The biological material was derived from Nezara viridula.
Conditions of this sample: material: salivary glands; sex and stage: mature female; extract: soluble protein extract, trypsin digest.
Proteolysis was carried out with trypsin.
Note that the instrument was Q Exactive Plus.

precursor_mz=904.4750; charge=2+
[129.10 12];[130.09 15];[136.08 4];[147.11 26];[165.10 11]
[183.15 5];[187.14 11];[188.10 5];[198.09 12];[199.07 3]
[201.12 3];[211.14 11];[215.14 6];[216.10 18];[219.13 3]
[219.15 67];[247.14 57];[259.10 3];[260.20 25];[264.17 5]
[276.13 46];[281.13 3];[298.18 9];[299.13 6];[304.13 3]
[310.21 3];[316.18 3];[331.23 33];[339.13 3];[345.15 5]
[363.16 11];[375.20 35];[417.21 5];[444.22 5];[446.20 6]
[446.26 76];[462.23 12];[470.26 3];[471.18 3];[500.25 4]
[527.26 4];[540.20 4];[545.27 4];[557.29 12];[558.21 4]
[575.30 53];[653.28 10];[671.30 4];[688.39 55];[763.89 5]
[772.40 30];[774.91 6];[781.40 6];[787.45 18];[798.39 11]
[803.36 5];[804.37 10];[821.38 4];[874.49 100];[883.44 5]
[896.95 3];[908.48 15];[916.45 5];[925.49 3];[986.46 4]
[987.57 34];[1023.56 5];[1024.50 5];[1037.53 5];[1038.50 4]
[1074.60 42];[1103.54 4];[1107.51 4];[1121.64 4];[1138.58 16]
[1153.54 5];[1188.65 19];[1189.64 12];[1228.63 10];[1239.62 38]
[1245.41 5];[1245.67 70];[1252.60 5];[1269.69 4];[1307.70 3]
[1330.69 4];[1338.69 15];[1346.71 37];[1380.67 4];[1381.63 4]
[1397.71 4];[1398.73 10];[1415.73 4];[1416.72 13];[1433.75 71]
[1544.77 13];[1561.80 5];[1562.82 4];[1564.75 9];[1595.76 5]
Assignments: 147.11 is y1 +K | 260.20 is y2 +I | 331.23 is y3 +A | 446.26 is y4 +N(+0.98) | 575.30 is y5 +E | 688.39 is y6 +I | 787.45 is y7 +V | 874.49 is y8 +S | 987.57 is y9 +I | 1074.60 is y10 +S | 1188.65 is y11 +N | 1245.67 is y12 +G | 1346.71 is y13 +T | 1433.75 is y14 +S | 1561.80 is y15 +Q | 781.40 is y15++ | 247.14 is b2 +VF | 375.20 is b3 +Q | 462.23 is b4 +S | 821.38 is b8 | 129.10 is y1-H2O | 130.09 is y1-NH3 | 557.29 is y5-H2O | 1228.63 is y12-NH3 | 1415.73 is y14-H2O | 1416.72 is y14-NH3 | 1544.77 is y15-NH3 | 772.40 is y15-H2O++ | 444.22 is b4-H2O | 545.27 is b5-H2O | 803.36 is b8-H2O | 916.45 is b9-H2O | 1103.54 is b11-NH3 | 219.15 is a2 | 188.10 is int. QS-CO | 198.09 is int. QS-H2O | 201.12 is int. SI | 216.10 is int. QS | 259.10 is int. GNS | 276.13 is int. FQ | 345.15 is int. FQS-H2O | 363.16 is int. FQS
Candidate: VFQSTGNSISVIEN(+0.98)AIK 99%
PTMs: deamidation on N14
Chemical formula: C79H130N20O28
Monoisotopic mass: 1806.9363 Da
Precursor error: -0.5 ppm
Share of listed intensity explained: 74%
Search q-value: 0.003
Precursor neutral mass: 1806.935 Da
Order not shown by the fragments: V1-F2